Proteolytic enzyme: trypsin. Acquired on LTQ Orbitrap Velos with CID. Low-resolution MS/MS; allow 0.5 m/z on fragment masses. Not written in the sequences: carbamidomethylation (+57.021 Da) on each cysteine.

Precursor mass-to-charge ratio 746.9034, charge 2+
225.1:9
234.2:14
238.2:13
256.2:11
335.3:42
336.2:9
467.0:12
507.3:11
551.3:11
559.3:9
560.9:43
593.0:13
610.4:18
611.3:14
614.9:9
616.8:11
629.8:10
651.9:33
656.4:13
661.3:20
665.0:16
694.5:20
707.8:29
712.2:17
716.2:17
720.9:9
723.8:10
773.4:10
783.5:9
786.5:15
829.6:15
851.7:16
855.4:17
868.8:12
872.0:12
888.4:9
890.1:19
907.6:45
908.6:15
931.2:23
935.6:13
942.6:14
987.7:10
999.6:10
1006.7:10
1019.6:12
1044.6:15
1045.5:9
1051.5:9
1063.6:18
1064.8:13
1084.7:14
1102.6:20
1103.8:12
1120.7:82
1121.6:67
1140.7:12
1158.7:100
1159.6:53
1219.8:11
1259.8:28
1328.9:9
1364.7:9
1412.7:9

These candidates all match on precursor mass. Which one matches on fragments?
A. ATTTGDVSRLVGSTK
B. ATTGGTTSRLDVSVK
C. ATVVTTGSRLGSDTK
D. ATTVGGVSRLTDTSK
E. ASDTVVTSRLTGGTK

D, peptide ATTVGGVSRLTDTSK.

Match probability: 99%
Ion assignments:
- y2, 234.2
- b3-H2O, 256.2
- y3, 335.3
- y5, 551.3
- y11++, 560.9
- y12++, 610.4
- y13-H2O++, 651.9
- b9, 829.6
- y8, 907.6
- y8 iso1, 908.6
- b10, 942.6
- y9, 1006.7
- y10, 1063.6
- y10 iso1, 1064.8
- y11-H2O, 1102.6
- y11-H2O iso1, 1103.8
- y11, 1120.7
- y11 iso1, 1121.6
- b12-H2O, 1140.7
- b12, 1158.7
- b12 iso1, 1159.6
- y12, 1219.8
- b13, 1259.8